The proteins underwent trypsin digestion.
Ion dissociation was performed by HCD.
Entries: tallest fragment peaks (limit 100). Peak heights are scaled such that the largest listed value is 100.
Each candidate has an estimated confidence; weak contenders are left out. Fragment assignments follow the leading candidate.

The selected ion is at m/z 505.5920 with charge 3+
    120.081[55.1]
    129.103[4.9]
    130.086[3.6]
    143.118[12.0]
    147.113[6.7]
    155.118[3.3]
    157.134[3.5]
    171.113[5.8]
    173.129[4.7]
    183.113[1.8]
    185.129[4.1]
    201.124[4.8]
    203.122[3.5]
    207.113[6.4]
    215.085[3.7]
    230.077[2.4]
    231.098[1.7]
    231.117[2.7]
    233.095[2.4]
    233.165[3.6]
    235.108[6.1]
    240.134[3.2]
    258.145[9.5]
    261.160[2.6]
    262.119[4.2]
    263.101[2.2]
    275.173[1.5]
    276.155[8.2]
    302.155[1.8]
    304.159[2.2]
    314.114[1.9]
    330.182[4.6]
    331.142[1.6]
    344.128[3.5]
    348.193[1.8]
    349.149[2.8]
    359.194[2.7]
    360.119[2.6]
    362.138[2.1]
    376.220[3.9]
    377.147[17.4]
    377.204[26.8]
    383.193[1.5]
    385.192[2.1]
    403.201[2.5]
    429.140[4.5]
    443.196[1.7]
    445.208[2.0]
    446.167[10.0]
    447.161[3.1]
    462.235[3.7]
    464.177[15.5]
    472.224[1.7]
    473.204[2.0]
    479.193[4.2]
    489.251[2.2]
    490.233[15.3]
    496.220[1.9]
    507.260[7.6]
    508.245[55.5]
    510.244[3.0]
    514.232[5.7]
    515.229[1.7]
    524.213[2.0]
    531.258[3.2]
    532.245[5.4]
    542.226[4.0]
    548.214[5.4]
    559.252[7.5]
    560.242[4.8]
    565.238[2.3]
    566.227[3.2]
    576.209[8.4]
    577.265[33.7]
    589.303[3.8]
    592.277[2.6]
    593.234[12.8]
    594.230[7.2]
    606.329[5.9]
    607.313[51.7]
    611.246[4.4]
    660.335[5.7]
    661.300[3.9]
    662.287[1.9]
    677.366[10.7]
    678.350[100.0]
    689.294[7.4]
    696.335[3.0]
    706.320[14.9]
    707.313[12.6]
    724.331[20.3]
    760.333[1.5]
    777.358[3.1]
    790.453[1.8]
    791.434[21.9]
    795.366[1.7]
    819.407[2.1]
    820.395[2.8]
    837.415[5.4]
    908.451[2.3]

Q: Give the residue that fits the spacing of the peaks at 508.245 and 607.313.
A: The gap comes to 99.068. The residue that fits is valine (V), residue mass 99.068.

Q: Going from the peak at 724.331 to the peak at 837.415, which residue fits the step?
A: Between the peaks lies a gap of 113.084, matching leucine or isoleucine (L/I), for which the residue mass is 113.084.

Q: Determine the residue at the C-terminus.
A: The residue is lysine (K).

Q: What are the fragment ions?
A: 147.113 -> y1 | 276.155 -> y2 | 377.204 -> y3 | 508.245 -> y4 | 607.313 -> y5 | 304.159 -> y5 2+ | 678.350 -> y6 | 791.434 -> y7 | 201.124 -> b2 | 348.193 -> b3 | 462.235 -> b4 | 577.265 -> b5 | 724.331 -> b6 | 837.415 -> b7 | 908.451 -> b8 | 129.103 -> y1-H2O | 130.086 -> y1-NH3 | 258.145 -> y2-H2O | 359.194 -> y3-H2O | 490.233 -> y4-H2O | 589.303 -> y5-H2O | 660.335 -> y6-H2O | 183.113 -> b2-H2O | 330.182 -> b3-H2O | 445.208 -> b4-NH3 | 559.252 -> b5-H2O | 706.320 -> b6-H2O | 819.407 -> b7-H2O | 820.395 -> b7-NH3 | 173.129 -> a2 | 696.335 -> a6 | 143.118 -> internal AV-CO | 157.134 -> internal LA-CO | 171.113 -> internal AV | 185.129 -> internal LA | 203.122 -> internal VM-CO | 207.113 -> internal SF-CO | 215.085 -> internal MT-H2O | 230.077 -> internal ND | 231.098 -> internal TQ[Deamidated] | 231.117 -> internal VM | 233.095 -> internal MT | 233.165 -> internal FL-CO | 235.108 -> internal SF | 261.160 -> internal FL | 262.119 -> internal FN | 263.101 -> internal DF | 302.155 -> internal AVM | 331.142 -> internal SFN-H2O | 344.128 -> internal MTQ[Deamidated]-H2O | 349.149 -> internal SFN | 362.138 -> internal MTQ[Deamidated] | 377.147 -> internal FND | 403.201 -> internal AVMT | 464.177 -> internal SFND | 524.213 -> internal FNDF | 120.081 -> F immonium

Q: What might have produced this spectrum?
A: ISFNDFLAVMTQ[Deamidated]K
Assignment confidence: 99%

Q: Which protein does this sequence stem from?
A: Centrin-1 (CETN1, Q12798), residues 84 to 96.

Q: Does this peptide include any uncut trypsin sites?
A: No missed sites.

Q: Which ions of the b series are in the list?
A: b2, b3, b4, b5, b6, b7 and b8.

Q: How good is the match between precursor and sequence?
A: The calculated m/z equals 505.5902; accordingly, the error equals +3.6 ppm.